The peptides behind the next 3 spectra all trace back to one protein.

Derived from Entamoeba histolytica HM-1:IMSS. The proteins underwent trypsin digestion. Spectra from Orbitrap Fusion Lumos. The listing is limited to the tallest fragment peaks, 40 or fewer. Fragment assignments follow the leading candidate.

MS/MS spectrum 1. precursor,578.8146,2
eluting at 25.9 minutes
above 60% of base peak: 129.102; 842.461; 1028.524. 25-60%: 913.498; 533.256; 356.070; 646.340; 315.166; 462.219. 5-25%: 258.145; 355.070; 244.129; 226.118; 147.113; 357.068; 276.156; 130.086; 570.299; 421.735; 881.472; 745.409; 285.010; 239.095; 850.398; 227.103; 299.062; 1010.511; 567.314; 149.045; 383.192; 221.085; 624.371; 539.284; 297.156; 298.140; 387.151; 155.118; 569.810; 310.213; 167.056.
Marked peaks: 147.113 y1+ | 276.156 y2+ | 462.219 y4+ | 533.256 y5+ | 646.340 y6+ | 745.409 y7+ | 842.461 y8+ | 421.735 y8++ | 913.498 y9+ | 1028.524 y10+ | 244.129 b2+ | 315.166 b3+ | 624.371 b6+ | 881.472 b9+ | 1010.511 b10+ | 129.102 y1-H2O+ | 130.086 y1-NH3+ | 258.145 y2-H2O+ | 226.118 b2-H2O+ | 227.103 b2-NH3+ | 297.156 b3-H2O+ | 298.140 b3-NH3+ | 569.810 p-H2O++ | 570.299 p-NH3++ | 310.213 internal PVI | 383.192 internal DAPV | 387.151 internal AGEE | 567.314 internal PVIAGE
Best match: KDAPVIAGEEK [0.99]

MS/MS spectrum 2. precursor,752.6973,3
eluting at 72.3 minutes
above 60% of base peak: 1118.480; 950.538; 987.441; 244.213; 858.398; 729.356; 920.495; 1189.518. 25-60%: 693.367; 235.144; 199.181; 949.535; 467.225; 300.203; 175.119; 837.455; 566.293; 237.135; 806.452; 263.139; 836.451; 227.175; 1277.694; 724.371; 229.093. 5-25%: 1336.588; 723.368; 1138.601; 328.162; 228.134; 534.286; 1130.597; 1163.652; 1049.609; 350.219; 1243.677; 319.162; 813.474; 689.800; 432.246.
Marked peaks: 175.119 y1+ | 467.225 y3+ | 566.293 y4+ | 729.356 y5+ | 858.398 y6+ | 987.441 y7+ | 1118.480 y8+ | 1189.518 y9+ | 1336.588 y10+ | 237.135 b2+ | 350.219 b3+ | 693.367 b7+ | 806.452 b8+ | 920.495 b9+ | 534.286 b10++ | 1138.601 b11+ | 228.134 internal NL | 235.144 internal YV-CO | 263.139 internal YV
Best match: VHIGATNLNFAMEEYVYER [0.99]
Probably co-isolated: LLNNVILYQIGDK/2 at m/z 751.93, with 227.175 b2+ | 319.162 y3+ | 432.246 y4+ | 723.368 y6+ | 836.451 y7+ | 949.535 y8+

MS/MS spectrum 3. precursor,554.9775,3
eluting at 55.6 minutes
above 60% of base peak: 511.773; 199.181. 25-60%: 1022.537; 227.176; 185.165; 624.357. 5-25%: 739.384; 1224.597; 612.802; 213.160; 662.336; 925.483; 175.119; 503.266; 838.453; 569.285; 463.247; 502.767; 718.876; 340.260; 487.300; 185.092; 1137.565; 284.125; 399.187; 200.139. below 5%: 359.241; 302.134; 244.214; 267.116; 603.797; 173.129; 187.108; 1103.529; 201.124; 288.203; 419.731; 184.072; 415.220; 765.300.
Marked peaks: 175.119 y1+ | 288.203 y2+ | 359.241 y3+ | 487.300 y4+ | 624.357 y5+ | 739.384 y6+ | 838.453 y7+ | 419.731 y7++ | 925.483 y8+ | 463.247 y8++ | 1022.537 y9+ | 511.773 y9++ | 1137.565 y10+ | 569.285 y10++ | 1224.597 y11+ | 612.802 y11++ | 662.336 y12++ | 718.876 y13++ | 227.176 b2+ | 340.260 b3+ | 502.767 y9-H2O++ | 603.797 y11-H2O++ | 199.181 a2+ | 185.092 internal PS | 185.165 internal IV-CO | 187.108 internal VS | 213.160 internal IV | 284.125 internal VSD-H2O | 302.134 internal VSD | 399.187 internal VSDP | 415.220 internal IVSD
Best match: LIIVSDPSVDHQALR [0.99]

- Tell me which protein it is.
  Small ribosomal subunit protein uS2 (EHI_081410, C4M5A0).

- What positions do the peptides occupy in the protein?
  VHIGATNLNFAMEEYVYER (28-46), LIIVSDPSVDHQALR (128-142), KDAPVIAGEEK (218-228).

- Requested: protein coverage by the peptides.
  45 of 254 residues, which is 18%.